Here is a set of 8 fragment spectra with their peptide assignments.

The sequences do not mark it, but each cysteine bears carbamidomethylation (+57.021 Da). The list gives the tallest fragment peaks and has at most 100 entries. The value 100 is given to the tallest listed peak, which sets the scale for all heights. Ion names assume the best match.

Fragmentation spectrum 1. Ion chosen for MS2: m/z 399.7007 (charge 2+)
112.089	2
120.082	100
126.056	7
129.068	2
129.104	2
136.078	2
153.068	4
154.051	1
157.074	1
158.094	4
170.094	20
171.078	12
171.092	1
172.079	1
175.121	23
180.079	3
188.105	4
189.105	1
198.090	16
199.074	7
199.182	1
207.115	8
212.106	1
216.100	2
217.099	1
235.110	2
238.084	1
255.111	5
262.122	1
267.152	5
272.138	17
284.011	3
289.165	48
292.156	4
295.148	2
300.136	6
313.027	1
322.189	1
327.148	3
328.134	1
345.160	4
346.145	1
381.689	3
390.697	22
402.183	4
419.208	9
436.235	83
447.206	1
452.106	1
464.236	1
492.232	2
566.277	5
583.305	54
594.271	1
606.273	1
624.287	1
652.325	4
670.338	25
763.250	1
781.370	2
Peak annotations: 175.121 [y1]; 289.165 [y2]; 436.235 [y3]; 583.305 [y4]; 292.156 [y4^2+]; 670.338 [y5]; 216.100 [b2]; 624.287 [b5]; 158.094 [y1-NH3]; 272.138 [y2-NH3]; 419.208 [y3-NH3]; 566.277 [y4-NH3]; 652.325 [y5-H2O]; 198.090 [b2-H2O]; 199.074 [b2-NH3]; 345.160 [b3-H2O]; 346.145 [b3-NH3]; 492.232 [b4-H2O]; 606.273 [b5-H2O]; 188.105 [a2]; 390.697 [precursor-H2O^2+]; 207.115 [internal SF-CO]; 217.099 [internal SF-H2O]; 235.110 [internal SF]; 262.122 [internal FN]; 267.152 [internal FF-CO]; 295.148 [internal FF]; 112.089 [imm(R-NH3)]; 120.082 [imm(F)]
First choice: QSFFNR [99%]
PTMs: none
Molecular formula: C36H51N11O10
Matched intensity: 83%

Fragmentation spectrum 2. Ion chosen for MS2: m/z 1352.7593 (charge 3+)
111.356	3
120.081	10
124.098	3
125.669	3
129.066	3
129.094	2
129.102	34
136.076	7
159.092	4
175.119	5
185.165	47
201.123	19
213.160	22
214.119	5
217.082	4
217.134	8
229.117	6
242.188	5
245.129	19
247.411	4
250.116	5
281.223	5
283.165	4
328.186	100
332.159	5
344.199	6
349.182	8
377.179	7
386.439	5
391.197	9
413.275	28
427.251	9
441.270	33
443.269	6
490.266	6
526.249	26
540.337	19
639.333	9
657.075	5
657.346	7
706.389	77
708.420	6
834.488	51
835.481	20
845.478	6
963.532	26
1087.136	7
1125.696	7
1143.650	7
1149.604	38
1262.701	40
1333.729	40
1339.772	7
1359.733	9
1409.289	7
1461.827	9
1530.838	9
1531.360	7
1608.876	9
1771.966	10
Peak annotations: 175.119 [y1]; 349.182 [y3]; 706.389 [y6]; 834.488 [y7]; 963.532 [y8]; 1149.604 [y9]; 1262.701 [y10]; 1333.729 [y11]; 1461.827 [y12]; 1608.876 [y13]; 1771.966 [y14]; 213.160 [b2]; 328.186 [b3]; 441.270 [b4]; 540.337 [b5]; 1125.696 [b10]; 1339.772 [b12]; 332.159 [y3-NH3]; 185.165 [a2]; 413.275 [a4]; 201.123 [internal IS]; 214.119 [internal VN]; 217.082 [internal SE]; 229.117 [internal DL]; 242.188 [internal LK]; 245.129 [internal LM]; 344.199 [internal VLM]; 377.179 [internal VNY]; 391.197 [internal NYI]; 443.269 [internal VLMV]; 490.266 [internal LVNY]; 120.081 [imm(F)]; 136.076 [imm(Y)]; 159.092 [imm(W)]
First choice: IVDLVSELKKDVLMVLVNYIYFKALWEKPFISSR [99%]
PTMs: none
Molecular formula: C194H307N43O49S
Matched intensity: 76%

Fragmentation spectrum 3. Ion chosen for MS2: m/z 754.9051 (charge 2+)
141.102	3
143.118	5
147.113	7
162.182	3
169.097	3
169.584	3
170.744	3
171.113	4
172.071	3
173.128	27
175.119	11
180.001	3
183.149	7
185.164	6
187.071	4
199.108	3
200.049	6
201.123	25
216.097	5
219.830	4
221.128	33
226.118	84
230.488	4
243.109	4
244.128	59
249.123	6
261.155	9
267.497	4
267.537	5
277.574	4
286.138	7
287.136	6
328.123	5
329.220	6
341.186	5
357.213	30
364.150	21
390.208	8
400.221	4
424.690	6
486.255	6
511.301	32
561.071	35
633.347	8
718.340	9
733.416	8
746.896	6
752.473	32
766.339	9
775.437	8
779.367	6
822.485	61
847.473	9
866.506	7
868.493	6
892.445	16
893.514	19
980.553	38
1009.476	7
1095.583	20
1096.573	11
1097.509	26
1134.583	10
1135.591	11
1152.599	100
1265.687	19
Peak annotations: 147.113 [y1]; 261.155 [y2]; 511.301 [y4]; 822.485 [y7]; 893.514 [y8]; 980.553 [y9]; 1095.583 [y10]; 1152.599 [y11]; 1265.687 [y12]; 633.347 [y12^2+]; 244.128 [b2]; 357.213 [b3]; 1134.583 [y11-H2O]; 226.118 [b2-H2O]; 329.220 [a3]; 141.102 [internal AP-CO]; 143.118 [internal LG-CO]; 169.097 [internal AP]; 171.113 [internal LG]; 199.108 [internal PT]; 286.138 [internal LGD]; 1135.591 [y11-H2O iso1]
First choice: (carb)-SLLGDSAPTLHLNK [99%]
PTMs: carbamylation on the N-terminus
Molecular formula: C65H109N19O22
Matched intensity: 56%

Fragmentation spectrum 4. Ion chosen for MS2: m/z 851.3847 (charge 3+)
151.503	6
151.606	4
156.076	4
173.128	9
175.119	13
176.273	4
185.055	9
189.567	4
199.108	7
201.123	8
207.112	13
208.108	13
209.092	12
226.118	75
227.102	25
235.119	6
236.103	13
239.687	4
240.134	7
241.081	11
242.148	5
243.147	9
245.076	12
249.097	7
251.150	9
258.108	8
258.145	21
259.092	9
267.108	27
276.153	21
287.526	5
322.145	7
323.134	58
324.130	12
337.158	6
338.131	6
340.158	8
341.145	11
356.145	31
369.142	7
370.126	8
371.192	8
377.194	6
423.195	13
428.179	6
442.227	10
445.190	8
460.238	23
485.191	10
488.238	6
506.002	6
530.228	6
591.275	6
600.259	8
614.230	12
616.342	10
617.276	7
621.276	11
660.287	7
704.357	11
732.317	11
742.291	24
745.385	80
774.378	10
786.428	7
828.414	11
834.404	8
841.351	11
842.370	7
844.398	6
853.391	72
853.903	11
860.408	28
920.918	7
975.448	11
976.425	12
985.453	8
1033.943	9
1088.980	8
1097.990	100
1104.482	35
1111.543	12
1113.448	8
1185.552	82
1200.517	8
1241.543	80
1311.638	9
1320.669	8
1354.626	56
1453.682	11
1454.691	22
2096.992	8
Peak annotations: 276.153 [y2]; 460.238 [y4]; 616.342 [y5]; 745.385 [y6]; 860.408 [y7]; 975.448 [y8]; 1104.482 [y9]; 1241.543 [y10]; 621.276 [y10^2+]; 1354.626 [y11]; 1453.682 [y12]; 1097.990 [y18^2+]; 258.145 [y2-H2O]; 442.227 [y4-H2O]; 976.425 [y16-NH3^2+]; 1088.980 [y18-H2O^2+]; 340.158 [b3-H2O]; 341.145 [b3-NH3]; 356.145 [internal PEE]; 485.191 [internal PEEE]; 614.230 [internal PEEEE]; 742.291 [internal PEEEEQ]
First choice: DNKPEEEEQVIHEDDERPSEK [98%]
PTMs: none
Molecular formula: C104H162N30O45
Matched intensity: 41%

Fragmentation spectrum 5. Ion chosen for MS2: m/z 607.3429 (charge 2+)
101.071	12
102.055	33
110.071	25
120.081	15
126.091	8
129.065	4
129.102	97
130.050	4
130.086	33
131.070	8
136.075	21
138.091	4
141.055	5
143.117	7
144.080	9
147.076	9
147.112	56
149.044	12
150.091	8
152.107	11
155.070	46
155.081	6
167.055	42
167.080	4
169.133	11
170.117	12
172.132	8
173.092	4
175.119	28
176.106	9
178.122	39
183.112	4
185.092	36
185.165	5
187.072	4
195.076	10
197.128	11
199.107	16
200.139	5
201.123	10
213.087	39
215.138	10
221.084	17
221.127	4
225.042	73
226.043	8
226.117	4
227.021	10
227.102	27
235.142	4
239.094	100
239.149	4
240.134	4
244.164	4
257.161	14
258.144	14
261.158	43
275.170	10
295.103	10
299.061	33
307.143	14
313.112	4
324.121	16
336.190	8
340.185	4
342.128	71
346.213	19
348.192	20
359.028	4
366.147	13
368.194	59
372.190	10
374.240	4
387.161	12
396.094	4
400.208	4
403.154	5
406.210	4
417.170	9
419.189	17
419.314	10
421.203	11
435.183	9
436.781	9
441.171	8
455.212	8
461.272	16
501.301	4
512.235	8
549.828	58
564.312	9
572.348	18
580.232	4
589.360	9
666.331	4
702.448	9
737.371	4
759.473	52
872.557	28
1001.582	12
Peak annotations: 147.112 [y1]; 275.170 [y2]; 374.240 [y3]; 461.272 [y4]; 589.360 [y5]; 702.448 [y6]; 759.473 [y7]; 872.557 [y8]; 436.781 [y8^2+]; 501.301 [y9^2+]; 549.828 [y10^2+]; 213.087 [b2]; 342.128 [b3]; 455.212 [b4]; 512.235 [b5]; 129.102 [y1-H2O]; 130.086 [y1-NH3]; 257.161 [y2-H2O]; 258.144 [y2-NH3]; 195.076 [b2-H2O]; 324.121 [b3-H2O]; 185.092 [a2]; 340.185 [internal PEL]; 101.071 [imm(Q)]; 102.055 [imm(E)]
First choice: DPELGLKSVQK [99%]
PTMs: none
Molecular formula: C53H92N14O18
Matched intensity: 38%

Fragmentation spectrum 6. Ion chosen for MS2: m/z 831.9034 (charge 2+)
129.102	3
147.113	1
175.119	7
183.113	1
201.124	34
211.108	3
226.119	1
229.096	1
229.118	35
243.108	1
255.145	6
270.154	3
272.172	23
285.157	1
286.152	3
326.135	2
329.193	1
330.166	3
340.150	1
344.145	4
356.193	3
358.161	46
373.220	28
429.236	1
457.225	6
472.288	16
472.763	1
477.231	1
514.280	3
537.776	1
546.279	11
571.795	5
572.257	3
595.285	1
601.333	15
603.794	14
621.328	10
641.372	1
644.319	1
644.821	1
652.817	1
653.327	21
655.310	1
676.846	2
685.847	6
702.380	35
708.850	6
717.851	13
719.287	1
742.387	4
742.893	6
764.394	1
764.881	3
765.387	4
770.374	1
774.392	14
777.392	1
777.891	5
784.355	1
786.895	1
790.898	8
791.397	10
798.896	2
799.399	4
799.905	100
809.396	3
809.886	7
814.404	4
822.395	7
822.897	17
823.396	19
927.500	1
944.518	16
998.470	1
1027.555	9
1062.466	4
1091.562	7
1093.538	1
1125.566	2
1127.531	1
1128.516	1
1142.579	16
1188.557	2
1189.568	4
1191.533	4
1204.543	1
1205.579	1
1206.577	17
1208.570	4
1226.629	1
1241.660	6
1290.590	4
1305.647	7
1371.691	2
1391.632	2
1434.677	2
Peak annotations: 175.119 [y1]; 272.172 [y2]; 373.220 [y3]; 472.288 [y4]; 601.333 [y5]; 702.380 [y6]; 944.518 [y8]; 472.763 [y8^2+]; 1091.562 [y9]; 546.279 [y9^2+]; 1206.577 [y10]; 603.794 [y10^2+]; 1305.647 [y11]; 653.327 [y11^2+]; 1434.677 [y12]; 717.851 [y12^2+]; 774.392 [y13^2+]; 229.118 [b2]; 358.161 [b3]; 457.225 [b4]; 572.257 [b5]; 719.287 [b6]; 1191.533 [b10]; 1290.590 [b11]; 1391.632 [b12]; 255.145 [y2-NH3]; 356.193 [y3-NH3]; 927.500 [y8-NH3]; 1027.555 [y9-CH4SO]; 514.280 [y9-CH4SO^2+]; 1142.579 [y10-CH4SO]; 1188.557 [y10-H2O]; 571.795 [y10-CH4SO^2+]; 595.285 [y10-NH3^2+]; 621.328 [y11-CH4SO^2+]; 644.319 [y11-H2O^2+]; 644.821 [y11-NH3^2+]; 685.847 [y12-CH4SO^2+]; 708.850 [y12-H2O^2+]; 742.387 [y13-CH4SO^2+]; 765.387 [y13-H2O^2+]; 211.108 [b2-H2O]; 340.150 [b3-H2O]; 201.124 [a2]; 330.166 [a3]; 429.236 [a4]; 799.905 [precursor-CH4SO^2+]; 822.897 [precursor-H2O^2+]; 823.396 [precursor-NH3^2+]; 326.135 [internal EVD-H2O]; 344.145 [internal EVD]; 742.893 [y13-CH4SO^2+ iso1]
First choice: DLEVDM(ox)NKTEVTPR [99%]
PTMs: oxidation on M6
Molecular formula: C68H115N19O27S
Matched intensity: 84%

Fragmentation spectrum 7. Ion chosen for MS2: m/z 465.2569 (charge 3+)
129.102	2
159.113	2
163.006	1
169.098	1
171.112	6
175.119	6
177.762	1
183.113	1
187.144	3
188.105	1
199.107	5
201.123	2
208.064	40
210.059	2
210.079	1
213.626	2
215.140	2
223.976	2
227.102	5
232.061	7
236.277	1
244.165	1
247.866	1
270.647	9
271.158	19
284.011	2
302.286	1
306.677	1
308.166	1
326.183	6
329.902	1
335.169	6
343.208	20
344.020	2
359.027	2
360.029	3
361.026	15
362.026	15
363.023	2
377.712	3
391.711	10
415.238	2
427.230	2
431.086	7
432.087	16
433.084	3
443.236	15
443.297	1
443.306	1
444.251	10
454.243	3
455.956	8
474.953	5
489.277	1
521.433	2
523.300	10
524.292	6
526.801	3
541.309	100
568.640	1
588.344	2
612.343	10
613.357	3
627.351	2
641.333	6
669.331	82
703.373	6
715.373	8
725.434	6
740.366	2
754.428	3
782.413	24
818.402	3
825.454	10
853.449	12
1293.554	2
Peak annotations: 175.119 [y1]; 343.208 [y3]; 444.251 [y4]; 541.309 [y5]; 271.158 [y5^2+]; 612.343 [y6]; 306.677 [y6^2+]; 725.434 [y7]; 443.236 [b5]; 270.647 [b6^2+]; 669.331 [b7]; 335.169 [b7^2+]; 782.413 [b8]; 391.711 [b8^2+]; 853.449 [b9]; 427.230 [b9^2+]; 326.183 [y3-NH3]; 213.626 [y4-H2O^2+]; 523.300 [y5-H2O]; 415.238 [a5]; 641.333 [a7]; 825.454 [a9]; 169.098 [internal AP]; 171.112 [internal PT-CO]; 199.107 [internal PT]; 227.102 [internal PE]
First choice: TRGGAPELAPTPAR [99%]
PTMs: none
Molecular formula: C59H100N20O19
Matched intensity: 65%

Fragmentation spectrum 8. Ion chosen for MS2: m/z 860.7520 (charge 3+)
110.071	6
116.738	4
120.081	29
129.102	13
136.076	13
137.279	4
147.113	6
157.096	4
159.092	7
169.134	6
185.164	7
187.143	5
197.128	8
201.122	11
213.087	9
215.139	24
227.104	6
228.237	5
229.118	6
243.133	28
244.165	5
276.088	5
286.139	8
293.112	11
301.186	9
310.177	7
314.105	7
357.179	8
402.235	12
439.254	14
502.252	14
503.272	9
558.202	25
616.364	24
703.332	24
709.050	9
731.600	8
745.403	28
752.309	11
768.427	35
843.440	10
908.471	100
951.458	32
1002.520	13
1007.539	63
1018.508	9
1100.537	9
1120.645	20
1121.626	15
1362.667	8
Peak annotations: 147.113 [y1]; 244.165 [y2]; 301.186 [y3]; 402.235 [y4]; 616.364 [y6]; 745.403 [y7]; 908.471 [y8]; 1007.539 [y9]; 243.133 [b2]; 703.332 [b6]; 129.102 [y1-H2O]; 439.254 [b4-H2O]; 215.139 [a2]; 213.087 [internal DP]; 293.112 [internal YE]; 357.179 [internal TTGP]; 558.202 [internal PDTED]; 136.076 [imm(Y)]
First choice: ELLTMDPDTEDAQLVYEITTGPK isolated at M+1 [90%]
PTMs: none
Molecular formula: C112H179N25O42S
Matched intensity: 55%

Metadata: Organism: Homo sapiens. Proteins were digested with trypsin. The fragments were produced by HCD.